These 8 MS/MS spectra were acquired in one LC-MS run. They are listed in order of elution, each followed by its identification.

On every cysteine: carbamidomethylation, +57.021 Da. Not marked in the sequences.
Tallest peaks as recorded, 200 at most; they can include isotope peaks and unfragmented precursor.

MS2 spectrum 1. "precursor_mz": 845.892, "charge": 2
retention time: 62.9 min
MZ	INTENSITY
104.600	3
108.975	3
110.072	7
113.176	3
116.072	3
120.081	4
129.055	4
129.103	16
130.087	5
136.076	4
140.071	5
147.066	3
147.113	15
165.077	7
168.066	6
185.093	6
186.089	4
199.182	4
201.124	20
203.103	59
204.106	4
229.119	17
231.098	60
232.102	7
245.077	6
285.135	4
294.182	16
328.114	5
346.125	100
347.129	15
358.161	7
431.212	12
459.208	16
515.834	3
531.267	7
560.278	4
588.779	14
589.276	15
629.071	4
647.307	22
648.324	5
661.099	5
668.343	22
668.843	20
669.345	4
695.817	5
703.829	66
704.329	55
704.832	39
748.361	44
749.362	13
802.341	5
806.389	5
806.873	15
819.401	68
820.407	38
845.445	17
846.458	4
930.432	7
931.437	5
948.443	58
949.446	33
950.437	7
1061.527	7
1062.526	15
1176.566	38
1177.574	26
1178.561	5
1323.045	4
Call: (ac)-NKTEDLEATSEHFK
Certainty: fairly high
Source protein: Vesicle-associated membrane protein 8 (VAMP8, Q9BV40)
Protein positions: 46-59
Neutral mass: 1689.769 Da
Annotated peaks: 147.113 y1, 294.182 y2, 560.278 y4, 647.307 y5, 748.361 y6, 819.401 y7, 948.443 y8, 1061.527 y9, 531.267 y9++, 1176.566 y10, 588.779 y10++, 703.829 y12++, 129.103 y1-H2O, 130.087 y1-NH3, 930.432 y8-H2O, 201.124 internal DL-CO, 203.103 internal TE-CO, 229.119 internal DL, 231.098 internal TE, 245.077 internal ED, 285.135 internal HF, 328.114 internal TED-H2O, 346.125 internal TED, 358.161 internal EDL, 459.208 internal TEDL, 110.072 Imm-H, 120.081 Imm-F, 204.106 internal TE-CO isotope, 232.102 internal TE isotope, 347.129 internal TED isotope, 589.276 y10++ isotope, 704.329 y12++ isotope, 704.832 y12++ 2nd isotope, 749.362 y6 isotope, 820.407 y7 isotope, 931.437 y8-H2O isotope, 949.446 y8 isotope, 1177.574 y10 isotope

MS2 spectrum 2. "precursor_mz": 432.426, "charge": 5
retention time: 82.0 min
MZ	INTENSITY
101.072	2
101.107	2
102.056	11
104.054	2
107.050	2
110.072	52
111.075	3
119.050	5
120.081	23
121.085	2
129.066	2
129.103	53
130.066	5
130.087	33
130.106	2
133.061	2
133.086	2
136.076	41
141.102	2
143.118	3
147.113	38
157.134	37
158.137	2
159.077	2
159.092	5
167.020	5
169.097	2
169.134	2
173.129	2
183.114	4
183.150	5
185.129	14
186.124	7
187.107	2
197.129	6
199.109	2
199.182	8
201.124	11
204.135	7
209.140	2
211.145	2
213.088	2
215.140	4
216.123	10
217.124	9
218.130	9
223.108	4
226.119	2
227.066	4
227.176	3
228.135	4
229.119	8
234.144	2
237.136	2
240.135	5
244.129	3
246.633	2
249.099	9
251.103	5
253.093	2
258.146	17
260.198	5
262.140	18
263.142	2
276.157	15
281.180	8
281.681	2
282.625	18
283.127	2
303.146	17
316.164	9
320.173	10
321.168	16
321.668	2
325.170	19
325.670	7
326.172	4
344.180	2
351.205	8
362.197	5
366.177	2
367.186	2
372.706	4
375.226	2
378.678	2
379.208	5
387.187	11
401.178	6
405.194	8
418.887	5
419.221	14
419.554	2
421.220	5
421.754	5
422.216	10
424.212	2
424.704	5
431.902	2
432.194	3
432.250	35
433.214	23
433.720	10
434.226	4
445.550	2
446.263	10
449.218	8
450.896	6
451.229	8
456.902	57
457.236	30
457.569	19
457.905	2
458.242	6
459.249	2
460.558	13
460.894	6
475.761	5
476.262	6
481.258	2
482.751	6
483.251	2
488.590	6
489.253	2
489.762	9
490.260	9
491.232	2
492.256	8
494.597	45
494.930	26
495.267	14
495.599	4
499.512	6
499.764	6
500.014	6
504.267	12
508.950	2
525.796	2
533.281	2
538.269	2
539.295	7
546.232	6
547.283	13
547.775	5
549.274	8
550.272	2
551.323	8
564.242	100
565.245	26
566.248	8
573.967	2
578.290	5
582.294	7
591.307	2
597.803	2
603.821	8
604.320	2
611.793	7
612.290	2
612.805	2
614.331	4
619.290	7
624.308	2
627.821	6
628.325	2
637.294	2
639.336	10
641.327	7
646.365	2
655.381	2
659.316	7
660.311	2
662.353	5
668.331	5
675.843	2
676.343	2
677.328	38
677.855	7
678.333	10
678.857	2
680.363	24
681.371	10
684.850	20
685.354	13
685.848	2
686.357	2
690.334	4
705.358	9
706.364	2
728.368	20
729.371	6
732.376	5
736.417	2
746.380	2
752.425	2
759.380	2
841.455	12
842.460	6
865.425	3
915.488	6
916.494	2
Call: YREDIINVRTAADHVEEK
Certainty: high
Source protein: Rab GTPase-binding effector protein 1 (RABEP1, Q15276)
Protein positions: 684-701
Neutral mass: 2157.094 Da
Annotated peaks: 147.113 y1, 276.157 y2, 405.194 y3, 504.267 y4, 641.327 y5, 321.168 y5++, 378.678 y6++, 578.290 y10++, 627.821 y11++, 418.887 y11+++, 684.850 y12++, 456.902 y12+++, 494.597 y13+++, 320.173 b2, 449.218 b3, 564.242 b4, 282.625 b4++, 677.328 b5, 129.103 y1-H2O, 130.087 y1-NH3, 258.146 y2-H2O, 387.187 y3-H2O, 491.232 y9-H2O++, 675.843 y12-H2O++, 676.343 y12-NH3++, 303.146 b2-NH3, 546.232 b4-H2O, 659.316 b5-H2O, 421.220 a3, 199.182 internal II-CO, 201.124 internal DI-CO, 209.140 internal HV-CO, 226.119 internal TAA-H2O, 227.176 internal II, 228.135 internal IN, 229.119 internal DI, 237.136 internal HV, 244.129 internal TAA, 253.093 internal DH, 366.177 internal HVE, 401.178 internal RED, 101.107 Imm-K, 102.056 Imm-E, 110.072 Imm-H, 136.076 Imm-Y, 111.075 Imm-H isotope, 130.106 y1-H2O isotope, 283.127 b4++ isotope, 321.668 y5++ isotope, 457.236 y12+++ isotope, 457.569 y12+++ 2nd isotope, 457.905 y12+++ 3rd isotope, 494.930 y13+++ isotope, 495.267 y13+++ 2nd isotope, 495.599 y13+++ 3rd isotope, 565.245 b4 isotope, 566.248 b4 2nd isotope, 628.325 y11++ isotope, 678.333 b5 isotope, 685.354 y12++ isotope

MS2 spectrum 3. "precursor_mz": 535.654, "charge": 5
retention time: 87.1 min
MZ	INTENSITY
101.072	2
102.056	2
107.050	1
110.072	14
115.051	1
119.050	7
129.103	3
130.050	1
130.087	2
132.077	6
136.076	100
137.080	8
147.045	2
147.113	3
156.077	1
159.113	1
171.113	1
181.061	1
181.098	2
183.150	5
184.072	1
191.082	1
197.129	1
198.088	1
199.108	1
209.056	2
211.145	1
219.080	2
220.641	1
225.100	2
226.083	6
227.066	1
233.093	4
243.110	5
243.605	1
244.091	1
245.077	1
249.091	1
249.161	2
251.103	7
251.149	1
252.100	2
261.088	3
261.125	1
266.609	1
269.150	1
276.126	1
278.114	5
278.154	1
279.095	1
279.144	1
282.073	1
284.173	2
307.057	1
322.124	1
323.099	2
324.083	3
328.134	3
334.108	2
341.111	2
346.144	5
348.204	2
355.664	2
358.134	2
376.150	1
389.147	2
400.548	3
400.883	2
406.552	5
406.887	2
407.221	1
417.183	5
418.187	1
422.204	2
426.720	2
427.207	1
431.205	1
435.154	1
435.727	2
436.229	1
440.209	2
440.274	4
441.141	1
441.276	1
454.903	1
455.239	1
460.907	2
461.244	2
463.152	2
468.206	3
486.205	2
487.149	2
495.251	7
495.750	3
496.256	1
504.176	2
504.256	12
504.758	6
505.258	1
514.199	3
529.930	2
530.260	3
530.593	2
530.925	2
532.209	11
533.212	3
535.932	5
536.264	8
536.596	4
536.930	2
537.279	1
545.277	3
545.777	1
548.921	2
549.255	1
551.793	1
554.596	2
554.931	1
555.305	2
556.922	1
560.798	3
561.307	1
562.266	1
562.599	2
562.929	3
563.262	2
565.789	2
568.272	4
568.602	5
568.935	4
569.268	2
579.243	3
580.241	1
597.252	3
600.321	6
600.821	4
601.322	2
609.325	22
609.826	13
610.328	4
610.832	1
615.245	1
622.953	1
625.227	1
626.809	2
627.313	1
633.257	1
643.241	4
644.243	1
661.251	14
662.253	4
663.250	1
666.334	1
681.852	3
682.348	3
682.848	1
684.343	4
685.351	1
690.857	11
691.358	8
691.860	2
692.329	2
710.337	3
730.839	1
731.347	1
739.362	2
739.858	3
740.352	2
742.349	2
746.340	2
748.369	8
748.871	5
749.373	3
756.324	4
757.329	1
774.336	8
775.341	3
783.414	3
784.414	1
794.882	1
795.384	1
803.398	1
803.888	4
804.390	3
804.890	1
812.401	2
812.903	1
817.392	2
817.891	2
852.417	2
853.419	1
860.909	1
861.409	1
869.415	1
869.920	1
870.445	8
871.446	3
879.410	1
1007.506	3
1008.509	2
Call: PTM(ox)ADELYNQDYPIHSVEDRHK
Certainty: high
Source protein: Glycine amidinotransferase, mitochondrial (GATM, P50440)
Protein positions: 216-237
Neutral mass: 2673.234 Da
Annotated peaks: 147.113 y1, 284.173 y2, 440.274 y3, 220.641 y3++, 555.305 y4, 278.154 y4++, 684.343 y5, 783.414 y6, 870.445 y7, 435.727 y7++, 1007.506 y8, 504.256 y8++, 560.798 y9++, 609.325 y10++, 406.552 y10+++, 690.857 y11++, 460.907 y11+++, 748.369 y12++, 812.401 y13++, 869.415 y14++, 199.108 b2, 346.144 b3, 417.183 b4, 532.209 b5, 661.251 b6, 774.336 b7, 129.103 y1-H2O, 130.087 y1-NH3, 269.150 y4-H2O++, 666.334 y5-H2O, 426.720 y7-H2O++, 495.251 y8-H2O++, 551.793 y9-H2O++, 600.321 y10-H2O++, 681.852 y11-H2O++, 682.348 y11-NH3++, 739.362 y12-H2O++, 739.858 y12-NH3++, 803.398 y13-H2O++, 803.888 y13-NH3++, 860.909 y14-NH3++, 181.098 b2-H2O, 328.134 b3-H2O, 514.199 b5-H2O, 597.252 b6-CH4SO, 643.241 b6-H2O, 710.337 b7-CH4SO, 756.324 b7-H2O, 171.113 a2, 633.257 a6, 746.340 a7, 183.150 internal PI-CO, 211.145 internal PI, 219.080 internal M(ox)A, 225.100 internal HS, 227.066 internal DE-H2O, 243.110 internal NQ, 244.091 internal QD, 245.077 internal DE, 249.091 internal TM(ox), 261.125 internal YP, 278.114 internal YN, 334.108 internal M(ox)AD, 348.204 internal PIH, 358.134 internal NQD, 376.150 internal DYP, 435.154 internal TM(ox)AD, 463.152 internal M(ox)ADE, 101.072 Imm-Q, 102.056 Imm-E, 110.072 Imm-H, 136.076 Imm-Y, 137.080 Imm-Y isotope, 406.887 y10+++ isotope, 407.221 y10+++ 2nd isotope, 418.187 b4 isotope, 436.229 y7++ isotope, 441.276 y3 isotope, 461.244 y11+++ isotope, 495.750 y8-H2O++ isotope, 496.256 y8-H2O++ 2nd isotope, 504.758 y8++ isotope, 505.258 y8++ 2nd isotope, 533.212 b5 isotope, 600.821 y10-H2O++ isotope, 601.322 y10-H2O++ 2nd isotope, 609.826 y10++ isotope, 610.328 y10++ 2nd isotope, 610.832 y10++ 3rd isotope, 644.243 b6-H2O isotope, 662.253 b6 isotope, 663.250 b6 2nd isotope, 682.848 y11-NH3++ isotope, 685.351 y5 isotope, 691.358 y11++ isotope, 691.860 y11++ 2nd isotope, 748.871 y12++ isotope, 749.373 y12++ 2nd isotope, 757.329 b7-H2O isotope, 775.341 b7 isotope, 784.414 y6 isotope, 804.390 y13-NH3++ isotope, 804.890 y13-NH3++ 2nd isotope, 812.903 y13++ isotope, 861.409 y14-NH3++ isotope, 869.920 y14++ isotope, 871.446 y7 isotope, 1008.509 y8 isotope

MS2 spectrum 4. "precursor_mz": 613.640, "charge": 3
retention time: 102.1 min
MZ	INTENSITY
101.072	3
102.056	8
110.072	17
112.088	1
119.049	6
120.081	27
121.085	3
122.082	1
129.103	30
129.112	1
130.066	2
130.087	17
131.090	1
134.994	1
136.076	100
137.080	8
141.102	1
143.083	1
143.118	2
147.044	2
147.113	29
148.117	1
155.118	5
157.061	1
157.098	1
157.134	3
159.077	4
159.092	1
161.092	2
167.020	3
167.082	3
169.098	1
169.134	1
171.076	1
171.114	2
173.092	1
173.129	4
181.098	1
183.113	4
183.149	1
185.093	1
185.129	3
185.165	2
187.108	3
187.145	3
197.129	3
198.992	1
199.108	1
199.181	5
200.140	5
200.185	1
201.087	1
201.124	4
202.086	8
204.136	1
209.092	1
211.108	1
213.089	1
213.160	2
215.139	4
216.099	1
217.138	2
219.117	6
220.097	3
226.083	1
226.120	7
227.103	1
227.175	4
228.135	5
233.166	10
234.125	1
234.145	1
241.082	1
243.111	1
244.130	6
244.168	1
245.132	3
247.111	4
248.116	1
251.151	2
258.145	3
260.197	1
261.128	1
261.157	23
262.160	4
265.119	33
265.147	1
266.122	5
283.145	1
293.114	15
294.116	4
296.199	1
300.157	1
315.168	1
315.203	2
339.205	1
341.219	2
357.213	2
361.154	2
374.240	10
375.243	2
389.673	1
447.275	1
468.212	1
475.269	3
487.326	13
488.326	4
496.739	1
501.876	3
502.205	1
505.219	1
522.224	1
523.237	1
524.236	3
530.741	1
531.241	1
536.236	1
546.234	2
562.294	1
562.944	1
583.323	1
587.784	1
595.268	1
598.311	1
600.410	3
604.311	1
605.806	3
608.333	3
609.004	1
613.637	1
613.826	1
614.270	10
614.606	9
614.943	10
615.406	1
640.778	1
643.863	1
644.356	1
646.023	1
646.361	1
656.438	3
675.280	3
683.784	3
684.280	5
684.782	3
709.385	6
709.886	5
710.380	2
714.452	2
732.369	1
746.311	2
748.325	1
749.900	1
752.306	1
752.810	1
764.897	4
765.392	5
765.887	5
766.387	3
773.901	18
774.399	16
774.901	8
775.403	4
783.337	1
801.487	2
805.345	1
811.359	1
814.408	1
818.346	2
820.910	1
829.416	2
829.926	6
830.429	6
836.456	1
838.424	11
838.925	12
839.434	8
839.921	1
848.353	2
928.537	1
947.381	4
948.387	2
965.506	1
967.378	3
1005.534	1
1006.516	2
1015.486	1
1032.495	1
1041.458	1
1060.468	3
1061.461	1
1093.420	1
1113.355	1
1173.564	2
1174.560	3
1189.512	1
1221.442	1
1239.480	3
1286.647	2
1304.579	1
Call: YEEMREEASNILLNK
Certainty: high
Source protein: Unconventional myosin-If (MYO1F, O00160)
Protein positions: 713-727
Neutral mass: 1837.898 Da
Annotated peaks: 147.113 y1, 261.157 y2, 374.240 y3, 487.326 y4, 244.168 y4++, 600.410 y5, 714.452 y6, 801.487 y7, 643.863 y11++, 709.385 y12++, 773.901 y13++, 838.424 y14++, 293.114 b2, 967.378 b7, 129.103 y1-H2O, 130.087 y1-NH3, 244.130 y2-NH3, 357.213 y3-NH3, 764.897 y13-H2O++, 765.392 y13-NH3++, 829.416 y14-H2O++, 265.119 a2, 613.637 precursor+++, 159.077 internal AS, 173.092 internal EA-CO, 199.181 internal IL-CO, 200.140 internal NI-CO, 201.087 internal EA, 227.175 internal IL, 228.135 internal NI, 315.168 internal SNI, 341.219 internal NIL, 546.234 internal EEMR, 102.056 Imm-E, 112.088 Imm-R-NH3, 136.076 Imm-Y, 131.090 y1-NH3 isotope, 137.080 Imm-Y isotope, 148.117 y1 isotope, 200.185 internal IL-CO isotope, 262.160 y2 isotope, 266.122 a2 isotope, 294.116 b2 isotope, 375.243 y3 isotope, 488.326 y4 isotope, 709.886 y12++ isotope, 765.887 y13-NH3++ isotope, 766.387 y13-NH3++ 2nd isotope, 774.399 y13++ isotope, 774.901 y13++ 2nd isotope, 775.403 y13++ 3rd isotope, 838.925 y14++ isotope

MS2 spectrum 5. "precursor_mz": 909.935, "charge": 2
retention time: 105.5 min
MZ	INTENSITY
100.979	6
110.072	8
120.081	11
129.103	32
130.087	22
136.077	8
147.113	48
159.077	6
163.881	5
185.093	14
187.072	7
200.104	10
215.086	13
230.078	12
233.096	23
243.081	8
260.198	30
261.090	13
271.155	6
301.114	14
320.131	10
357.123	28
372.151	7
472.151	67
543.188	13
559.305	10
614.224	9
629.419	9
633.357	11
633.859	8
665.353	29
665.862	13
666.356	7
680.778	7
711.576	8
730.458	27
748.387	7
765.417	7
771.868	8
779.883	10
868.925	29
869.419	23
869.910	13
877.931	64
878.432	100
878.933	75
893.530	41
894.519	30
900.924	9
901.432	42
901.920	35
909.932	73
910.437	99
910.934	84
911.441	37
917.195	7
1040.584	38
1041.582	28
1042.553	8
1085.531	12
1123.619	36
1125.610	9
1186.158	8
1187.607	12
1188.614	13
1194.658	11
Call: EMNDAAM(ox)FYTNRVLK
Certainty: high
Source protein: Adenylyl cyclase-associated protein 1 (CAP1, Q01518)
Protein positions: 156-170
Neutral mass: 1817.855 Da
Annotated peaks: 147.113 y1, 260.198 y2, 629.419 y5, 730.458 y6, 893.530 y7, 1040.584 y8, 1187.607 y9, 665.353 y11++, 779.883 y13++, 261.090 b2, 129.103 y1-H2O, 130.087 y1-NH3, 1194.658 y10-CH4SO, 633.357 y11-CH4SO++, 243.081 b2-H2O, 357.123 b3-H2O, 472.151 b4-H2O, 543.188 b5-H2O, 614.224 b6-H2O, 233.096 a2, 877.931 precursor-CH4SO++, 900.924 precursor-H2O++, 901.432 precursor-NH3++, 909.932 precursor++, 159.077 internal DA-CO, 187.072 internal DA, 230.078 internal ND, 301.114 internal NDA, 372.151 internal NDAA, 120.081 Imm-F, 136.077 Imm-Y, 633.859 y11-CH4SO++ isotope, 878.432 precursor-CH4SO++ isotope, 878.933 precursor-CH4SO++ 2nd isotope, 910.437 precursor++ isotope, 910.934 precursor++ 2nd isotope, 911.441 precursor++ 3rd isotope, 1041.582 y8 isotope, 1188.614 y9 isotope

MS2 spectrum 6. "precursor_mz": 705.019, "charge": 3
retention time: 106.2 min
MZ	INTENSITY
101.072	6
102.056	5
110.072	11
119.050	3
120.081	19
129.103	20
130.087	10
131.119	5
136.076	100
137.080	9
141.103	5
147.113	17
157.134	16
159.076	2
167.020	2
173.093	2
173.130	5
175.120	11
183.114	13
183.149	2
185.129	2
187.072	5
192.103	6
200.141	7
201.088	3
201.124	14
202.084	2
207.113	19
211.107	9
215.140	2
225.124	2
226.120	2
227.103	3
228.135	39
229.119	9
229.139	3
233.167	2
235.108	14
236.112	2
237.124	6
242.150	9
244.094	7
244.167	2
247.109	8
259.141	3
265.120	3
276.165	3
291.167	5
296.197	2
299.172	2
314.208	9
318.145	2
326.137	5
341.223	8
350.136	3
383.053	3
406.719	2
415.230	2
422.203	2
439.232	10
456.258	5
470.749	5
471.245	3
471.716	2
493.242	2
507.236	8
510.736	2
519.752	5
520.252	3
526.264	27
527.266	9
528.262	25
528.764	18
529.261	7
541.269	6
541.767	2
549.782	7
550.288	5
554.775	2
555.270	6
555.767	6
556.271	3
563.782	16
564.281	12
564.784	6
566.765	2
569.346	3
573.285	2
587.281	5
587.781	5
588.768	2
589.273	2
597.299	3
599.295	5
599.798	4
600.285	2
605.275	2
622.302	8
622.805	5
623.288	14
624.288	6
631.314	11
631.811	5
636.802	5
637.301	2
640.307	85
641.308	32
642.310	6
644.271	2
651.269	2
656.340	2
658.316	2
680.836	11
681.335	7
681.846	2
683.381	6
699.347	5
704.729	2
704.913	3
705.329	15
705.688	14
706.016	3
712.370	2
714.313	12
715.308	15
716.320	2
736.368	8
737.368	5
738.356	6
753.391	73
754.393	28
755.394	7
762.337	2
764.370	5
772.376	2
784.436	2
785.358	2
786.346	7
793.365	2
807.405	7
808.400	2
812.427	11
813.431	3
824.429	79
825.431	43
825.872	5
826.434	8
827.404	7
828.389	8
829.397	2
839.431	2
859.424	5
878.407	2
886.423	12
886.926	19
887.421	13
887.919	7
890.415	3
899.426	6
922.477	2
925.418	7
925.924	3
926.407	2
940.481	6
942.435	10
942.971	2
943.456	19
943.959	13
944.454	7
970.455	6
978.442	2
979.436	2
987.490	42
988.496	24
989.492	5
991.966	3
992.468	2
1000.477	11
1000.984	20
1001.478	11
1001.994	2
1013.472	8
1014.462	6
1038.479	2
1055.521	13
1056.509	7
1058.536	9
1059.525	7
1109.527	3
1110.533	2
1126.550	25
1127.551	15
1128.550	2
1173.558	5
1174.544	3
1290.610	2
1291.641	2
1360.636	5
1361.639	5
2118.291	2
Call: LNIARN(deam)EQDAYAINSYTR
Certainty: high
Source protein: Acetyl-CoA acetyltransferase, mitochondrial (ACAT1, P24752)
Protein positions: 204-221
Neutral mass: 2112.035 Da
Annotated peaks: 175.120 y1, 276.165 y2, 439.232 y3, 526.264 y4, 640.307 y5, 753.391 y6, 824.429 y7, 987.490 y8, 1058.536 y9, 1173.558 y10, 587.281 y10++, 886.926 y15++, 943.456 y16++, 1000.477 y17++, 228.135 b2, 341.223 b3, 683.381 b6, 812.427 b7, 406.719 b7++, 940.481 b8, 470.749 b8++, 1055.521 b9, 528.262 b9++, 1126.550 b10, 563.782 b10++, 1360.636 b12, 680.836 b12++, 259.141 y2-NH3, 422.203 y3-NH3, 622.302 y5-H2O, 623.288 y5-NH3, 736.368 y6-NH3, 807.405 y7-NH3, 970.455 y8-NH3, 878.407 y15-NH3++, 991.966 y17-NH3++, 211.107 b2-NH3, 922.477 b8-H2O, 1038.479 b9-NH3, 519.752 b9-NH3++, 1109.527 b10-NH3, 554.775 b10-H2O++, 555.270 b10-NH3++, 636.802 b11-NH3++, 200.141 a2, 784.436 a7, 699.347 precursor-NH3+++, 157.134 internal IA-CO, 159.076 internal DA-CO, 185.129 internal IA, 187.072 internal DA, 202.084 internal NS, 207.113 internal AY-CO, 235.108 internal AY, 237.124 internal YT-CO, 244.094 internal QD, 247.109 internal YT-H2O, 265.120 internal YT, 299.172 internal NIA, 350.136 internal DAY, 456.258 internal IARN(deam), 101.072 Imm-Q, 102.056 Imm-E, 136.076 Imm-Y, 137.080 Imm-Y isotope, 229.139 b2 isotope, 236.112 internal AY isotope, 520.252 b9-NH3++ isotope, 527.266 y4 isotope, 528.764 b9++ isotope, 529.261 b9++ 2nd isotope, 555.767 b10-NH3++ isotope, 556.271 b10-NH3++ 2nd isotope, 564.281 b10++ isotope, 564.784 b10++ 2nd isotope, 587.781 y10++ isotope, 624.288 y5-NH3 isotope, 637.301 b11-NH3++ isotope, 641.308 y5 isotope, 642.310 y5 2nd isotope, 681.335 b12++ isotope, 737.368 y6-NH3 isotope, 754.393 y6 isotope, 755.394 y6 2nd isotope, 813.431 b7 isotope, 825.431 y7 isotope, 826.434 y7 2nd isotope, 887.421 y15++ isotope, 887.919 y15++ 2nd isotope, 943.959 y16++ isotope, 944.454 y16++ 2nd isotope, 988.496 y8 isotope, 989.492 y8 2nd isotope, 992.468 y17-NH3++ isotope, 1000.984 y17++ isotope, 1001.478 y17++ 2nd isotope, 1110.533 b10-NH3 isotope, 1127.551 b10 isotope, 1128.550 b10 2nd isotope, 1361.639 b12 isotope

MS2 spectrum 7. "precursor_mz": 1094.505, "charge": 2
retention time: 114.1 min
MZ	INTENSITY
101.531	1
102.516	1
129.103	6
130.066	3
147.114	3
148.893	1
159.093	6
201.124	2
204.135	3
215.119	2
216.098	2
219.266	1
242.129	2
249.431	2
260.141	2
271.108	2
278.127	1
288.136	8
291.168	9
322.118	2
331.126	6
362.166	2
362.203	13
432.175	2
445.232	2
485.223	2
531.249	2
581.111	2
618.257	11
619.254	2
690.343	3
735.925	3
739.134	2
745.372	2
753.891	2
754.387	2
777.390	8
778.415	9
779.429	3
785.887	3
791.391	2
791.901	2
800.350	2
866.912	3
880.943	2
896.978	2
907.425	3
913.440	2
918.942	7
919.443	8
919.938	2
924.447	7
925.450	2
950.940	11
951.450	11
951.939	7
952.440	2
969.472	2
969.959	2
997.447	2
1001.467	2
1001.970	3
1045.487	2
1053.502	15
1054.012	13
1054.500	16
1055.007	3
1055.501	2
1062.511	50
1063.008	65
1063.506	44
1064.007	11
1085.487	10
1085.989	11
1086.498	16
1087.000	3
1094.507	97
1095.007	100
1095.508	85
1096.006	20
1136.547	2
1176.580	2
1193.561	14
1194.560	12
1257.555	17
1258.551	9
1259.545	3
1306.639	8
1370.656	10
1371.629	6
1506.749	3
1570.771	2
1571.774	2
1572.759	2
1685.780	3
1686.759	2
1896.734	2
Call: WTSQDSLLGM(ox)EFSGRDASGK
Certainty: high
Source protein: Fatty acid synthase (FASN, P49327)
Protein positions: 1592-1611
Neutral mass: 2186.995 Da
Annotated peaks: 147.114 y1, 204.135 y2, 291.168 y3, 362.203 y4, 690.343 y7, 777.390 y8, 924.447 y9, 1053.502 y10, 1257.555 y12, 1370.656 y13, 1570.771 y15, 785.887 y15++, 1685.780 y16, 907.425 y17++, 950.940 y18++, 1001.467 y19++, 288.136 b2, 618.257 b5, 129.103 y1-H2O, 1193.561 y12-CH4SO, 1306.639 y13-CH4SO, 918.942 y18-CH4SO++, 969.472 y19-CH4SO++, 485.223 b4-H2O, 800.350 b7-H2O, 913.440 b8-H2O, 260.141 a2, 1062.511 precursor-CH4SO++, 1085.487 precursor-H2O++, 1094.507 precursor++, 201.124 internal SL, 216.098 internal SQ, 331.126 internal SQD, 432.175 internal TSQD, 159.093 Imm-W, 919.443 y18-CH4SO++ isotope, 919.938 y18-CH4SO++ 2nd isotope, 925.450 y9 isotope, 951.450 y18++ isotope, 1001.970 y19++ isotope, 1054.500 y10 isotope, 1055.501 y10 2nd isotope, 1063.008 precursor-CH4SO++ isotope, 1063.506 precursor-CH4SO++ 2nd isotope, 1064.007 precursor-CH4SO++ 3rd isotope, 1085.989 precursor-H2O++ isotope, 1086.498 precursor-H2O++ 2nd isotope, 1087.000 precursor-H2O++ 3rd isotope, 1095.007 precursor++ isotope, 1095.508 precursor++ 2nd isotope, 1096.006 precursor++ 3rd isotope, 1194.560 y12-CH4SO isotope, 1258.551 y12 isotope, 1259.545 y12 2nd isotope, 1571.774 y15 isotope

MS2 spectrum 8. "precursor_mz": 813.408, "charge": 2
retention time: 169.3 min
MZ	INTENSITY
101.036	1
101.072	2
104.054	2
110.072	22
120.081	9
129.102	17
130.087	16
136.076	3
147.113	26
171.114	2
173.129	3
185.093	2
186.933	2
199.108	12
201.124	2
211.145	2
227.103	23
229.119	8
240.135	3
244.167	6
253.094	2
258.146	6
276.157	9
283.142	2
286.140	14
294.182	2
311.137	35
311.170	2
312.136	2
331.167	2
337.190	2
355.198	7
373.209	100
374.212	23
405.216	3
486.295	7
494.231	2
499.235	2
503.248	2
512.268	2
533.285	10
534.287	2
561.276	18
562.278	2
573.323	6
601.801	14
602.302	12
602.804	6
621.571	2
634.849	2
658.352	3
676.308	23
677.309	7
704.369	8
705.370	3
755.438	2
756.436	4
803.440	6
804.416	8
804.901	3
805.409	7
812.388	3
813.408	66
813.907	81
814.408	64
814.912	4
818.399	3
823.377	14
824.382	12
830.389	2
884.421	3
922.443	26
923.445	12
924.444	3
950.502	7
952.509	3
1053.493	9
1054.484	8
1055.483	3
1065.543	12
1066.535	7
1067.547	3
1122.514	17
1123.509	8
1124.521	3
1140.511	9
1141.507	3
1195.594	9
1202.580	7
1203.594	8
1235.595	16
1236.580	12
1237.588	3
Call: (pyro)-QAQLHDFVMSLPEK
Certainty: high
Source protein: Bile salt export pump (ABCB11, O95342)
Protein positions: 1194-1207
Neutral mass: 1624.801 Da
Annotated peaks: 147.113 y1, 276.157 y2, 373.209 y3, 486.295 y4, 573.323 y5, 704.369 y6, 803.440 y7, 950.502 y8, 1065.543 y9, 1202.580 y10, 601.801 y10++, 658.352 y11++, 311.137 b3, 561.276 b5, 676.308 b6, 823.377 b7, 922.443 b8, 1053.493 b9, 1140.511 b10, 129.102 y1-H2O, 130.087 y1-NH3, 258.146 y2-H2O, 355.198 y3-H2O, 1122.514 b10-H2O, 1235.595 b11-H2O, 1236.580 b11-NH3, 283.142 a3, 533.285 a5, 804.901 precursor-NH3++, 813.408 precursor++, 173.129 internal SL-CO, 199.108 internal PE-CO, 201.124 internal SL, 211.145 internal LP, 227.103 internal PE, 253.094 internal HD, 499.235 internal HDFV, 101.072 Imm-Q, 104.054 Imm-M, 110.072 Imm-H, 120.081 Imm-F, 312.136 b3 isotope, 374.212 y3 isotope, 534.287 a5 isotope, 562.278 b5 isotope, 602.302 y10++ isotope, 602.804 y10++ 2nd isotope, 677.309 b6 isotope, 705.370 y6 isotope, 813.907 precursor++ isotope, 814.408 precursor++ 2nd isotope, 814.912 precursor++ 3rd isotope, 824.382 b7 isotope, 923.445 b8 isotope, 924.444 b8 2nd isotope, 1123.509 b10-H2O isotope, 1124.521 b10-H2O 2nd isotope, 1141.507 b10 isotope, 1237.588 b11-NH3 isotope

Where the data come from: Sample organism: Homo sapiens. The digest was prepared with trypsin. Dissociation method: HCD.